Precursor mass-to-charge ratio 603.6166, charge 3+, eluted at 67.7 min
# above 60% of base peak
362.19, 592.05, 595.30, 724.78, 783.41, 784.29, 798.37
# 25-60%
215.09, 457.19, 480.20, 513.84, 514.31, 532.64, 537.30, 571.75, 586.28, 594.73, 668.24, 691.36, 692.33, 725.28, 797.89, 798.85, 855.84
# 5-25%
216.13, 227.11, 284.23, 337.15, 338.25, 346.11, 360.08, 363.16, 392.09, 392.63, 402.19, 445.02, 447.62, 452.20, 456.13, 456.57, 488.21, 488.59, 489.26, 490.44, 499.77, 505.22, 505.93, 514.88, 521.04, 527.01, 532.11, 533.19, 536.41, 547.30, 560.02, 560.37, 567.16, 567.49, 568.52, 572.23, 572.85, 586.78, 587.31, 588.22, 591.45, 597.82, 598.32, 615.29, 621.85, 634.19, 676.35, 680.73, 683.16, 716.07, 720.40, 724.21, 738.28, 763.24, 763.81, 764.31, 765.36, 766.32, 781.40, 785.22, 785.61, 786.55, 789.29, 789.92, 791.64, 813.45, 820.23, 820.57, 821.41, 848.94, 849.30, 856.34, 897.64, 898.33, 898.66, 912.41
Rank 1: VDFPKPNVEDTDNYR
P(correct): 99%
Modified residues: none
Chemical formula: C79H117N21O28
Precursor mass error: -5.4 ppm
Explained intensity: 24%
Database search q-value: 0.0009
Precursor neutral mass: 1807.828 Da
Annotation: 215.09 (b2), 338.25 (y2), 362.19 (b3), 363.16 (b3 13C), 452.20 (y3), 513.84 (b9^2), 532.64 (y13^3), 567.16 (y4), 621.85 (b11^2), 668.24 (y5), 724.78 (y12^2), 783.41 (y6), 797.89 (y13^2), 912.41 (y7)

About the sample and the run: Origin (species): Prymnesium parvum. Conditions of this sample: strain: 12B1; material: lyophilized cell pellet; extract: tryptic peptides (urea/SDS lysate). Protein cleavage by trypsin. MS/MS on Orbitrap Fusion, fragmentation by CID. Expect fragment mass errors of up to 0.5 m/z.